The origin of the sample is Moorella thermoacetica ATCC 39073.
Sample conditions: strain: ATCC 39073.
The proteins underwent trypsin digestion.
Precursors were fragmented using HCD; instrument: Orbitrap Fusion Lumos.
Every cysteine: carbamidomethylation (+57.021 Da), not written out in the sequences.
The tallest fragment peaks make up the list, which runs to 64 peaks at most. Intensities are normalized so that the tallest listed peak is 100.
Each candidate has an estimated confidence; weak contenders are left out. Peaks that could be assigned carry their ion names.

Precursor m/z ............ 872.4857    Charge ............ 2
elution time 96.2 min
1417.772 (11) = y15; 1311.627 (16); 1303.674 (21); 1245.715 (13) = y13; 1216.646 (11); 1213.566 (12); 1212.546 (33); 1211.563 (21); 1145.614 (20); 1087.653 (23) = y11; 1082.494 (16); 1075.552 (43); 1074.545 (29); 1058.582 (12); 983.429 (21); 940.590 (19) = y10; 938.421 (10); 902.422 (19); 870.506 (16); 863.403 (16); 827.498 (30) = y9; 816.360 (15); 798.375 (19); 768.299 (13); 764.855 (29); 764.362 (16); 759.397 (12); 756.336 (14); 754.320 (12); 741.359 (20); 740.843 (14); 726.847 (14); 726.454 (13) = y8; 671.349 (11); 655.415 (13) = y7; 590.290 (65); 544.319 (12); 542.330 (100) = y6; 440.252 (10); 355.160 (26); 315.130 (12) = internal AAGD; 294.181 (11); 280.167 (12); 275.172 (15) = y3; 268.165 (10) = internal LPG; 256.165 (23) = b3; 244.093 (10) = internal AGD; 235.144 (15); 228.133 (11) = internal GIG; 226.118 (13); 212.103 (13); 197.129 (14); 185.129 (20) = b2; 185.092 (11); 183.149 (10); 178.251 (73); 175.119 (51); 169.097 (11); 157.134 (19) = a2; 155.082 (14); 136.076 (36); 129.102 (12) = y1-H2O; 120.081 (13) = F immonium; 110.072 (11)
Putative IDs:
  AIAAGDSAFLTALPGIGAK	99%
PTMs: none; Elemental formula: C79H130N20O24; Calculated monoisotopic mass: 1742.9567 Da; Precursor mass error: +0.1 ppm; Share of listed intensity explained: 29%; Backbone bonds with an ion: 11 of 18; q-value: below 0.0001; Observed mass: 1742.957 Da